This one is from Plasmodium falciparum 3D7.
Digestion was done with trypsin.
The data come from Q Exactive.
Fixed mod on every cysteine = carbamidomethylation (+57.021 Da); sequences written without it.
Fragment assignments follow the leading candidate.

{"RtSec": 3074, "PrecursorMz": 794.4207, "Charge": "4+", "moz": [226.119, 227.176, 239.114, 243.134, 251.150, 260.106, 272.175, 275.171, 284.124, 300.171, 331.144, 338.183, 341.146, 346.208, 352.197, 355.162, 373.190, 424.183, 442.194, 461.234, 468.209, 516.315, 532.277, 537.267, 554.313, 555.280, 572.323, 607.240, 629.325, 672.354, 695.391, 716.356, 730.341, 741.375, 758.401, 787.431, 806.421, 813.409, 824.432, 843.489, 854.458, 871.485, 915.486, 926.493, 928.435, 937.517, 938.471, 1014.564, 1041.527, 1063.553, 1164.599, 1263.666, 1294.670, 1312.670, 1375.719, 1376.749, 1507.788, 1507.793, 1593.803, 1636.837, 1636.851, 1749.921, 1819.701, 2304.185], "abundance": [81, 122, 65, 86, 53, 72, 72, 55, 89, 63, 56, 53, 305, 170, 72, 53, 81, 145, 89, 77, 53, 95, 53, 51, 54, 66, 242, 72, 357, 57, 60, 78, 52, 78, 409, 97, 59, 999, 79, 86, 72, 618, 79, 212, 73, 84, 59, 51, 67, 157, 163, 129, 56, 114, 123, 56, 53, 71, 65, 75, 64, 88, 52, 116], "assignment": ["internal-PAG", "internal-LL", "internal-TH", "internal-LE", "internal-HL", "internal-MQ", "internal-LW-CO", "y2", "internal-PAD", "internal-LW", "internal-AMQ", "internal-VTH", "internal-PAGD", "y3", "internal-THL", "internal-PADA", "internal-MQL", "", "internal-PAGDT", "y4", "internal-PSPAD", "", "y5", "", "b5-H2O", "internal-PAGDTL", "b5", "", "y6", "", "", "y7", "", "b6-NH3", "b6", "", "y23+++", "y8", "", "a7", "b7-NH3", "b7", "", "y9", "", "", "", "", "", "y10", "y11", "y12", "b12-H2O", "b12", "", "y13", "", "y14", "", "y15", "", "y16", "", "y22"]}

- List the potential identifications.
  KAMQLWLPAGDTLLEMIVTHLPSPADAQK
Match probability: 0.99

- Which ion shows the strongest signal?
  The ion y8 accounts for m/z 813.409: the last 8 residues (PSPADAQK), charge 1+.

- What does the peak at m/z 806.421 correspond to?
  For m/z 806.421, the assignment is y23+++: the last 23 residues (LPAGDTLLEMIVTHLPSPADAQK), charge 3+.

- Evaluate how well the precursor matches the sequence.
  The mass error is -2.5 ppm, as the calculated m/z is 794.4227.